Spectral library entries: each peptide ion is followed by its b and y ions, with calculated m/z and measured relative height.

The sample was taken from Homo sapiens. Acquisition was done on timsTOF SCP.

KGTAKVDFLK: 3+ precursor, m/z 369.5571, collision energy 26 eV
358.208 | 55.2 b4
375.231 | 64.2 y6++
410.750 | 54.5 y7++
486.303 | 52.4 b5
522.292 | 71.0 y4
585.372 | 42.1 b6
621.361 | 51.0 y5
700.399 | 55.9 b7
820.493 | 100.0 y7

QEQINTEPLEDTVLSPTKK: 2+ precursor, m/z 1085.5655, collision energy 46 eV
473.308 | 49.2 y4
499.251 | 90.8 b4
560.340 | 45.8 y5
613.294 | 60.0 b5
873.540 | 100.0 y8
988.567 | 7.5 y9
1327.747 | 90.8 y12

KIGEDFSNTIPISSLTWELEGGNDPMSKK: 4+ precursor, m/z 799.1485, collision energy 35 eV
446.214 | 52.7 b8++
496.738 | 78.6 b9++
590.333 | 37.1 y5
690.346 | 34.8 b6
745.380 | 42.8 b14++
745.851 | 57.1 y13++
777.378 | 36.6 b7
891.421 | 33.9 b8
933.446 | 41.1 y9
1045.017 | 100.0 y19++

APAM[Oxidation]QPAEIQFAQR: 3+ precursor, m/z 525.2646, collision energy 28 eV
374.215 | 91.2 y3
387.170 | 65.1 b4
515.228 | 98.1 b5
521.283 | 100.0 y4
649.342 | 46.6 y5
683.318 | 91.2 b7
762.426 | 55.4 y6
812.361 | 89.3 b8
925.445 | 47.6 b9

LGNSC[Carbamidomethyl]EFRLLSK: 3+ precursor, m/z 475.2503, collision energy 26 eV
234.145 | 84.3 y2
347.229 | 50.3 y3
460.313 | 51.6 y4
526.781 | 97.4 y8++
570.297 | 96.7 y9++
616.414 | 66.0 y5
627.319 | 100.0 y10++
655.830 | 73.2 y11++
763.482 | 29.4 y6
892.525 | 17.7 y7
964.431 | 7.2 b8
1052.556 | 37.9 y8
1077.515 | 29.4 b9